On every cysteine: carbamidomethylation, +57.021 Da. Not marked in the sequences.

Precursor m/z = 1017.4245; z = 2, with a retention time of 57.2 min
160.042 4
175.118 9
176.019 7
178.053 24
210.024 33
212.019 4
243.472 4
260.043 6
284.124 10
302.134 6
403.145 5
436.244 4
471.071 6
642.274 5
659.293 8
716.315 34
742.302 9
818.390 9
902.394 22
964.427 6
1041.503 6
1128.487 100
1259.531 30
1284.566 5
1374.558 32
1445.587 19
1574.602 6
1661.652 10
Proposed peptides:
#1 EATASEADMPEWGPEEER - 99%
Calculated mass: 2032.8320 Da
Bond coverage: 10 of 17
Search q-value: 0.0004
Stretches of unproven order: E1-T3, S5-E6, P10-E11, P14-E17
Fragment ions:
| m/z | ion |
|---|---|
| 1128.487 | y9 |
| 716.315 | y6 |
| 1374.558 | y11 |
| 1259.531 | y10 |
| 902.394 | y7 |
| 1445.587 | y12 |
| 284.124 | b3-H2O |
| 1661.652 | y14 |
| 175.118 | y1 |
| 659.293 | y5 |
| 302.134 | b3 |
| 642.274 | b7-H2O |
| 403.145 | int(SEAD) |

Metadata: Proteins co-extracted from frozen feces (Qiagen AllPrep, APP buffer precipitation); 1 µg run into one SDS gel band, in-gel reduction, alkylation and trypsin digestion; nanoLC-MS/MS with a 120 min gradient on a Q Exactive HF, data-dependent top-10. The sample was digested using trypsin. MS instrument: Q Exactive HF.